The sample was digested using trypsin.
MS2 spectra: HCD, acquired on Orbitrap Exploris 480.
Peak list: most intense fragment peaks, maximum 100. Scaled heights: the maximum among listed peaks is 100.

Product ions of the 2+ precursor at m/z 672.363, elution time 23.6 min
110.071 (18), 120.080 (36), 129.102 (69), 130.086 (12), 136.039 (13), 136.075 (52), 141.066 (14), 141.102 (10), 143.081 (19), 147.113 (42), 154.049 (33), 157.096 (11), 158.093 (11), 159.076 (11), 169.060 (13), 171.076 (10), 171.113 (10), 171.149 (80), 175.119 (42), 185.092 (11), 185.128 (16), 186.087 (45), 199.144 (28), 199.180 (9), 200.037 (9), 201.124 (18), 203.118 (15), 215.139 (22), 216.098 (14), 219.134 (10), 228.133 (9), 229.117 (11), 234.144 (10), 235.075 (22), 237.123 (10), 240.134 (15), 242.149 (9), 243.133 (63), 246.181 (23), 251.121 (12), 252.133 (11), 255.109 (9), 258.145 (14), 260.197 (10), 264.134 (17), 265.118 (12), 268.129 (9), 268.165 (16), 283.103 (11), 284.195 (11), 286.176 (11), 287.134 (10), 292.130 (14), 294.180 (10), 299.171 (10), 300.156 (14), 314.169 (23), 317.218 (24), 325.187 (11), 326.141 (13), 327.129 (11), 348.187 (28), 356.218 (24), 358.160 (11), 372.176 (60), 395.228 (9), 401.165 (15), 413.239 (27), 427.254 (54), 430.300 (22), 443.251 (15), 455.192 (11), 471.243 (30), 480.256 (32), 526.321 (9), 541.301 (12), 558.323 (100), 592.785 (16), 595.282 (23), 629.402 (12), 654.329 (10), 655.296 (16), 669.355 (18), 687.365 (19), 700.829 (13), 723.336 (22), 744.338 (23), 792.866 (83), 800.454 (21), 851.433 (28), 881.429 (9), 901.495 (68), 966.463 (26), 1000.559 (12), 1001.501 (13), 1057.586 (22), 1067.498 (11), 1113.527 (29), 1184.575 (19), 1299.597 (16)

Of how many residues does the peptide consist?
Number of residues: 13.

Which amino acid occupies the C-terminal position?
Lysine (K).

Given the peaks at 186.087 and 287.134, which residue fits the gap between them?
The interval measures 101.047 and matches threonine (T), residue mass 101.048.

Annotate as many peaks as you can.
558.323 y5, 129.102 y1-H2O, 901.495 y8, 186.087 b2, 147.113 y1, 348.187 y3, 1057.586 y10, 800.454 y7, 687.365 y6, 669.355 y6-H2O, 240.134 TGV-H2O internal, 443.251 VTLE internal, 258.145 TGV internal, 169.060 b2-NH3, 1000.559 y9, 541.301 y5-NH3, 130.086 y1-NH3, 325.187 PIN internal, 327.129 b4-NH3, 158.093 a2, 234.144 y2, 287.134 b3

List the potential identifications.
ANTGVTLEPINSK - 99%

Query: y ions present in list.
y1, y2, y3, y5, y6, y7, y8, y9 and y10.

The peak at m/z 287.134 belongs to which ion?
The identity of the m/z 287.134 peak is b3: the first 3 residues (ANT), charge 1+.